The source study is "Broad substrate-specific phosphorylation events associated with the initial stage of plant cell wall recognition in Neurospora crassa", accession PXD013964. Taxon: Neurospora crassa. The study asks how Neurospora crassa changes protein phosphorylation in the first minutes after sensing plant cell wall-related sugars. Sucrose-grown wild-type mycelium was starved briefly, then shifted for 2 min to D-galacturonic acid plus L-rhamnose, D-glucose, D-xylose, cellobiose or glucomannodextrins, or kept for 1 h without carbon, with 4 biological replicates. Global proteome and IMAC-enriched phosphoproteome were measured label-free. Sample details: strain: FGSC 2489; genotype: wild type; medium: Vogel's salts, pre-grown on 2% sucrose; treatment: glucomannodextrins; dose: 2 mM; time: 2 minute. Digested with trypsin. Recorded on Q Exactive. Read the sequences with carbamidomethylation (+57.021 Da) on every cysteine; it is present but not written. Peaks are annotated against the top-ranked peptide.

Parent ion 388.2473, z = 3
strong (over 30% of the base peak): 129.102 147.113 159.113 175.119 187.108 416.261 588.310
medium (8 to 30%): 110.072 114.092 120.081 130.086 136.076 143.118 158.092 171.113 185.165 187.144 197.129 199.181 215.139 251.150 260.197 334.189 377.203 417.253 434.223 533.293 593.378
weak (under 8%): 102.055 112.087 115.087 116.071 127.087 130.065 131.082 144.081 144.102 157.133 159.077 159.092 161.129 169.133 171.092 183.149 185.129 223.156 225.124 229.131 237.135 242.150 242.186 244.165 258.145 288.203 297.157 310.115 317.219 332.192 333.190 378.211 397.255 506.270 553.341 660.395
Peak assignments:
mz,ion
110.07,imm. H
129.10,y1-H2O+
130.09,y1-NH3+
147.11,y1+
242.19,b2+
260.20,y2+
397.26,y3+
593.38,y5+
Best hit: KLTLNPVHLK
Probability: 99%
Monoisotopic mass: 1161.7234 Da | Precursor mass error: -2.8 ppm | Bond coverage: 5 of 9 | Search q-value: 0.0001 | From protein: Serine/threonine-protein kinase TOR (NCU05608, Q7S6V7) | Location: 1121-1130 | Organism: Neurospora crassa